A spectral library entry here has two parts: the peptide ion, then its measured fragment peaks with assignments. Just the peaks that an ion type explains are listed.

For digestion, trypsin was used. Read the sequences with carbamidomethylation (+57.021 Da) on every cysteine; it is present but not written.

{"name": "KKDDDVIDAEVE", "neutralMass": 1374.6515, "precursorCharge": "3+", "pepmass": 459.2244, "mz": [86.099,102.055,129.100,148.059,229.112,247.125,500.746,565.273,602.281,614.790,701.350,814.413,929.440,1129.542], "height": [28,28,14,86,14,70,28,86,28,56,28,28,28,100], "annotation": ["L/I immonium","E immonium","b2^2+","y1","y2-H2O","y2","b9^2+","b10^2+","b5","b11^2+","b6","b7","b8","b10"]}
How sure: 99%

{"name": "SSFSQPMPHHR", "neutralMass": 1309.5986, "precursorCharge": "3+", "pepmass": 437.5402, "mz": [101.071,110.072,120.081,147.076,175.071,175.119,207.113,216.098,235.108,273.649,312.178,449.238,537.237,546.290,774.383], "height": [9,7,98,42,22,27,26,10,5,8,5,6,4,70,100], "annotation": ["Q immonium","H immonium","F immonium","a2","b2","y1","SF-CO internal","SQ internal","SF internal","y4^2+","y2","y3","b5","y4","y6"]}
How sure: 99%

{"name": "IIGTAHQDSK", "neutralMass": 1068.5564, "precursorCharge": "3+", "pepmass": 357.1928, "mz": [84.082,86.097,110.072,129.103,147.113,171.113,199.181,216.134,227.175,234.145,307.648,367.173,381.150,477.229,614.288,685.328,786.375,825.388,843.396,956.480], "height": [13,100,6,14,5,3,32,3,3,44,5,4,7,6,8,5,4,9,25,9], "annotation": ["K-NH3 immonium","L/I immonium","H immonium","y1-H2O","y1","IG internal","a2","y2-H2O","b2","y2","y5^2+","GTAH internal","HQD internal","y4","y5","y6","y7","y8-H2O","y8","y9"]}
How sure: 99%

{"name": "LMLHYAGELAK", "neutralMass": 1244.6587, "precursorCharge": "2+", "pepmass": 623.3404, "mz": [217.138,218.146,444.742,501.277,588.344,729.384,751.403,888.441,915.460,1001.561,1028.514], "height": [55,36,40,25,40,25,100,30,46,35,10], "annotation": ["a2","y2","y8^2+","y9^2+","y6","b6","y7","y8","b8","y9","b9"]}
How sure: 99%